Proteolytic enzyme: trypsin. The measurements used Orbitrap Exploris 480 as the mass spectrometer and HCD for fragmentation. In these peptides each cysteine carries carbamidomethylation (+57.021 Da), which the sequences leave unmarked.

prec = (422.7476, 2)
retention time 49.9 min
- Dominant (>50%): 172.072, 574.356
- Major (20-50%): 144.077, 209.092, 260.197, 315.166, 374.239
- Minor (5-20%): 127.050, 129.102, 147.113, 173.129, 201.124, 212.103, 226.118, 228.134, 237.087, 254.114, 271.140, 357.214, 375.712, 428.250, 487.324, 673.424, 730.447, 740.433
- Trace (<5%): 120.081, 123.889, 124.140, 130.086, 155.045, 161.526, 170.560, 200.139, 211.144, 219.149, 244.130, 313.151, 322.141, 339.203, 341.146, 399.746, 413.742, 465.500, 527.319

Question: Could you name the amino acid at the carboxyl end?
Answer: Lysine (K).

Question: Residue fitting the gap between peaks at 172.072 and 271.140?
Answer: Observed 99.068, residue mass 99.068, matched to valine (V).

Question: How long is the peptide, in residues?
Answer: Number of residues: 8.

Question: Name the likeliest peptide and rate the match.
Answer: {"NGVSLNLK": "confident"}

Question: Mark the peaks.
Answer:
m/z 574.356: y5
m/z 172.072: b2
m/z 374.239: y3
m/z 315.166: internal SLN
m/z 144.077: a2
m/z 260.197: y2
m/z 226.118: internal GVS-H2O
m/z 487.324: y4
m/z 673.424: y6
m/z 730.447: y7
m/z 129.102: y1-H2O
m/z 271.140: b3
m/z 147.113: y1
m/z 254.114: b3-NH3
m/z 357.214: y3-NH3
m/z 228.134: internal LN
m/z 173.129: internal SL-CO
m/z 428.250: internal SLNL
m/z 201.124: internal SL
m/z 130.086: y1-NH3
m/z 413.742: p-H2O++
m/z 244.130: internal GVS
m/z 155.045: b2-NH3
m/z 200.139: internal LN-CO
m/z 341.146: b4-NH3